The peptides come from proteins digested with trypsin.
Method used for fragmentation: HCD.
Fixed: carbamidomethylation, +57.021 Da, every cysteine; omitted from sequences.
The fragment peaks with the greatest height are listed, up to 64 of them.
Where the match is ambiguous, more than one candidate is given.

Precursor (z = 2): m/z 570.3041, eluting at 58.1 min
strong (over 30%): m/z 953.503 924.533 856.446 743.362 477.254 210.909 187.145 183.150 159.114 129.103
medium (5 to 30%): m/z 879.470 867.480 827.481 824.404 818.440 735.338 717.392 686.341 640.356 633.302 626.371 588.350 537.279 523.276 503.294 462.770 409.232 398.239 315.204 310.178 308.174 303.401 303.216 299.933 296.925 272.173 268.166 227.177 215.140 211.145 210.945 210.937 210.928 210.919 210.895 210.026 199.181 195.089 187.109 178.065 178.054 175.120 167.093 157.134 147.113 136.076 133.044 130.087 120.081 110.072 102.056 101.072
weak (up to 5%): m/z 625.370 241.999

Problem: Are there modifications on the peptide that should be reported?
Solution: The answer is no.

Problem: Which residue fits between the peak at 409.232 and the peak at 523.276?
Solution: Here the gap is 114.044, a match for asparagine (N) with its residue mass of 114.043.

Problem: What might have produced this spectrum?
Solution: SVPLGYNHPR 99%

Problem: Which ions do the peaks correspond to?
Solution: 110.072 is immonium H, 136.076 is immonium Y, 159.114 is a2, 175.120 is y1, 187.109 is b2, 268.166 is PLG internal, 272.173 is y2, 409.232 is y3, 477.254 is y8 2+, 523.276 is y4, 686.341 is y5, 743.362 is y6, 856.446 is y7, 953.503 is y8

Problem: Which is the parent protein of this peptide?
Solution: (S)-3-amino-2-methylpropionate transaminase (Gabat, Q8MYV0), residues 90 to 99; number of other genes with the same peptide: 1.